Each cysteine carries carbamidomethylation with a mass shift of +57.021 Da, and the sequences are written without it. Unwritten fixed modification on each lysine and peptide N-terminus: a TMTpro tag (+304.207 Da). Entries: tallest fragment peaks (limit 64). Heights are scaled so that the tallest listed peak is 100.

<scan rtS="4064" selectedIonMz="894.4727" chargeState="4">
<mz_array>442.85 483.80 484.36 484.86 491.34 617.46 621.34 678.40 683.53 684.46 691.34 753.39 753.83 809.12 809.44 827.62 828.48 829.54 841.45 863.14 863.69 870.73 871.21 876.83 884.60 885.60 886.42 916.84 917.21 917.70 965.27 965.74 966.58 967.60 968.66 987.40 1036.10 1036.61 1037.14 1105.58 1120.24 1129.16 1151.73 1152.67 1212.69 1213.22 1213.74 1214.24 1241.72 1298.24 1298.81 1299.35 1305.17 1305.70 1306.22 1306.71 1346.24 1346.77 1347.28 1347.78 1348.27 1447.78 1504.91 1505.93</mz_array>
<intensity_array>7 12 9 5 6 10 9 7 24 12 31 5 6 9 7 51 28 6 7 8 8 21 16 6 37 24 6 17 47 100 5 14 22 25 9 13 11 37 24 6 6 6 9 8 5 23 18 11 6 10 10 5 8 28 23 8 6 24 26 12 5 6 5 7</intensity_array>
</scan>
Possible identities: no reliable match
Neutral mass: 3573.862 Da

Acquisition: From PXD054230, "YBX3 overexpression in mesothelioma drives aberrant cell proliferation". Organism(s): Homo sapiens. Experimental condition: material: cultured cells; extract: OOPS interface (RNA-bound proteins); mixed conditions: mesothelioma patient-derived cell lines 7T, 8T, 13T and healthy primary control cells. For digestion, trypsin was used. Fragmentation by CID; spectra measured on Orbitrap Fusion Lumos. Low-resolution MS/MS; allow 0.5 m/z on fragment masses.